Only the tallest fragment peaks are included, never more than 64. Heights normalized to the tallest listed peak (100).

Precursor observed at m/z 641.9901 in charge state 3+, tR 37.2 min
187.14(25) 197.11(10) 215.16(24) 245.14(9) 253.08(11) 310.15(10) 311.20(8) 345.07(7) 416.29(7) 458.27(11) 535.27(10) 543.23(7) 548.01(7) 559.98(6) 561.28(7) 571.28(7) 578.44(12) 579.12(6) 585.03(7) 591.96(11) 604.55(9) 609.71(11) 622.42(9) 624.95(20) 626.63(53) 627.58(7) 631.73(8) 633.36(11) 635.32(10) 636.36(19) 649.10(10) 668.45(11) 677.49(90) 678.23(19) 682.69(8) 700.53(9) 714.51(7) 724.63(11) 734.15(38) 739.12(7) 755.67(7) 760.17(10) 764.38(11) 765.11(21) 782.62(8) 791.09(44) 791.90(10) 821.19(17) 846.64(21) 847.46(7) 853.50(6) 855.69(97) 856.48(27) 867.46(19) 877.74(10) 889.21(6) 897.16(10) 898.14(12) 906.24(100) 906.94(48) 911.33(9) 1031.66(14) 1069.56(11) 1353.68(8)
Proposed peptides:
* ITENIGNLSESGRGWYK, probability 99%
Modifications: none | Precursor mass error: -0.1 ppm | Intensity explained: 53% | Backbone bonds with an ion: 10 of 16 | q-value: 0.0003 | From protein: Transcriptional coactivator p15 (PC4) C-terminal domain-containing protein (Ccel_0701, B8I7S3) | Neutral mass: 1922.948 Da
Identified fragments: {"906.24": "y16(2+)", "855.69": "y15(2+)", "677.49": "y12(2+)", "791.09": "y14(2+)", "734.15": "y13(2+)", "187.14": "a2", "215.16": "b2", "846.64": "y15-H2O(2+)", "636.36": "p-H2O(3+)", "591.96": "y10(2+)", "458.27": "b4", "668.45": "y12-H2O(2+)", "1069.56": "y9", "310.15": "y2", "897.16": "y16-H2O(2+)", "197.11": "b2-H2O", "649.10": "y11(2+)", "535.27": "y9(2+) or y4-H2O", "604.55": "y16(3+)", "714.51": "a7", "571.28": "b5", "853.50": "y7"}

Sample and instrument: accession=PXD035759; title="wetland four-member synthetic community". Sample conditions: organism: Ruminiclostridium cellulolyticum + Desulfovibrio vulgaris + Methanospirillum hungatei + Methanosaeta concilii; strain: H10 + Hildenborough + JF-1 + GP6; material: cells (quad-culture cell pellet); medium: modified VM medium with 10 g/L cellulose. The protease used was trypsin. Precursors were fragmented using HCD; instrument: LTQ Orbitrap Elite. Fragment m/z values are accurate only to about 0.5.